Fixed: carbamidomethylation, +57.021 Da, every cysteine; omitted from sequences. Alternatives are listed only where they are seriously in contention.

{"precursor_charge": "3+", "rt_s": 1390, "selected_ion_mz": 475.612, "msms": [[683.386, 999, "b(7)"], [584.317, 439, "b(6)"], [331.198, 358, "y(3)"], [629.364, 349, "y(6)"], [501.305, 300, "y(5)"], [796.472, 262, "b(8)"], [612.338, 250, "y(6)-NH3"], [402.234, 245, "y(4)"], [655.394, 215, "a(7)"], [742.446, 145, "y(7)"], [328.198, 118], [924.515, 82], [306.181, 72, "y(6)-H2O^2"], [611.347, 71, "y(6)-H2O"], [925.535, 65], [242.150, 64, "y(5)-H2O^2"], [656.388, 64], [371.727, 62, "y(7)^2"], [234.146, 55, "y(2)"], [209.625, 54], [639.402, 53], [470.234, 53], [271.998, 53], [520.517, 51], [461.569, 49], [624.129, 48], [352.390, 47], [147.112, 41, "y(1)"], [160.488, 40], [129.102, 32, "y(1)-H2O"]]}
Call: VRDVGGVIQVAPSK (99%)
Mods: none
Chemical formula: C62H109N19O19
Calculated monoisotopic mass: 1423.8147 Da
Intensity explained: 84%
Taxon: Ferrimicrobium acidiphilum
Measured neutral mass: 1423.814 Da

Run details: The biological source of the sample is Ferrimicrobium acidiphilum DSM 19497. Sample conditions: strain: DSM 19497; material: cells. The proteins underwent trypsin digestion. Mass spectrometer: Orbitrap Fusion. Fragmentation method: HCD.